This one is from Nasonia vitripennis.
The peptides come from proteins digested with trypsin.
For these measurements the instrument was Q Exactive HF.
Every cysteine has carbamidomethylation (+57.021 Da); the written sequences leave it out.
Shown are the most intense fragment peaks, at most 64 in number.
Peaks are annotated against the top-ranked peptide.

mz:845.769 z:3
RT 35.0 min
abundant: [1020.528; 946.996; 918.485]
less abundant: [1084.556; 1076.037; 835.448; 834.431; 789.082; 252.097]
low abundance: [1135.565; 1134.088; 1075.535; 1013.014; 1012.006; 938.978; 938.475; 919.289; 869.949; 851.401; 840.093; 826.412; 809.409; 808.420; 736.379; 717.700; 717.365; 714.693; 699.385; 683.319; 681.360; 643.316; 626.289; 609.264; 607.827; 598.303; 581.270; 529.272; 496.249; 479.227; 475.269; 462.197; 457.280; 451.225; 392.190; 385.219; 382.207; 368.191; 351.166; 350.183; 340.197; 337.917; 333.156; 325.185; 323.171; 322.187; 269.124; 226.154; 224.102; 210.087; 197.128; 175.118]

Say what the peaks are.
175.118 [y1], 475.269 [y8^2], 607.827 [y10^2], 736.379 [y12^2], 834.431 [y14^2], 869.949 [y15^2], 918.485 [y16^2], 946.996 [y17^2], 1020.528 [y18^2], 1084.556 [y19^2], 1134.088 [y20^2], 269.124 [b3], 368.191 [b4], 496.249 [b5], 643.316 [b6], 835.448 [y7-NH3], 938.475 [y17-NH3^2], 1012.006 [y18-NH3^2], 1076.037 [y19-NH3^2], 252.097 [b3-NH3], 350.183 [b4-H2O], 351.166 [b4-NH3], 479.227 [b5-NH3], 626.289 [b6-NH3], 683.319 [b7-NH3], 851.401 [b9-NH3], 340.197 [a4], 840.093 [prec-NH3^3], 197.128 [PV internal], 323.171 [PQP internal], 325.185 [PVQ internal], 333.156 [QFG internal], 382.207 [GPVQ internal], 451.225 [PQPQ internal], 529.272 [PVQFG internal], 938.978 [y17-NH3^2 isotope]

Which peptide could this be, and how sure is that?
NGPVQFGPAPVQEHQPRPQPQAR 0.99

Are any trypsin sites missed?
No site was missed.

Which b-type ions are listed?
b3, b4, b5 and b6.

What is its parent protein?
Uncharacterized protein (A0A7M7HIP3), residues 281 to 303; it is shared, with other genes numbering 3.

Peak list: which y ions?
y1, y8, y10, y12, y14, y15, y16, y17, y18, y19 and y20.